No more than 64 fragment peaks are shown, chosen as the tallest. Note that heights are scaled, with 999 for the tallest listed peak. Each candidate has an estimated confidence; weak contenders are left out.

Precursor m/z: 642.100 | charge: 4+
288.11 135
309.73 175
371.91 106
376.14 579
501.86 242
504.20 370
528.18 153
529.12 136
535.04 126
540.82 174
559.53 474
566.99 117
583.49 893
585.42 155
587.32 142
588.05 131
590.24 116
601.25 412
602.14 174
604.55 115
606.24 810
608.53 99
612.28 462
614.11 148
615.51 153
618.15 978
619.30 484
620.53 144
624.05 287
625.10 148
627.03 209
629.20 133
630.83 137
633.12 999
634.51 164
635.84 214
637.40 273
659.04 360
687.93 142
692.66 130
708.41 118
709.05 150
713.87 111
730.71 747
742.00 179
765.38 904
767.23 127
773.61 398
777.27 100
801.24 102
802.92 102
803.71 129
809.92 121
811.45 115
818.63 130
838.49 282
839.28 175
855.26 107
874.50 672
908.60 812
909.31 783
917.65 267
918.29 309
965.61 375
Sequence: (tmt)-YVLHMIEDGEIFASINQK(tmt) (99%)
PTMs: a TMT 6/10/11-plex tag on the N-terminus and a TMT 6/10/11-plex tag on K18; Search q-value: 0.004; From protein: COP9 signalosome complex subunit 3 (Cops3, O88543); Protein positions: 337-354; Organism: Mus musculus; Measured neutral mass: 2564.371 Da
Interpreted peaks: y1 (376.14); y2 (504.20); y3 (618.15); y3(2+) (309.73); b4(2+) (371.91); b10(2+) (709.05); b11(2+) (765.38); b13(2+) (874.50); b14(2+) (918.29); b3-H2O (587.32); y3 isotope (619.30)

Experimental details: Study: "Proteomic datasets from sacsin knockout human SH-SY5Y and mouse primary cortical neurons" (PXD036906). Sample source (organism): Mus musculus. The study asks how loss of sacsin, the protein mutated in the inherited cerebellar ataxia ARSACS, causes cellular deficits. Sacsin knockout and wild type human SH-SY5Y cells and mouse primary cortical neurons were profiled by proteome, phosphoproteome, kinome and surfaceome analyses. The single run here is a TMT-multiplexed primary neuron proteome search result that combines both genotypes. Proteins were cut into peptides with trypsin. The fragments were produced by CID. Fragment masses are of low resolution, good to about 0.5 m/z.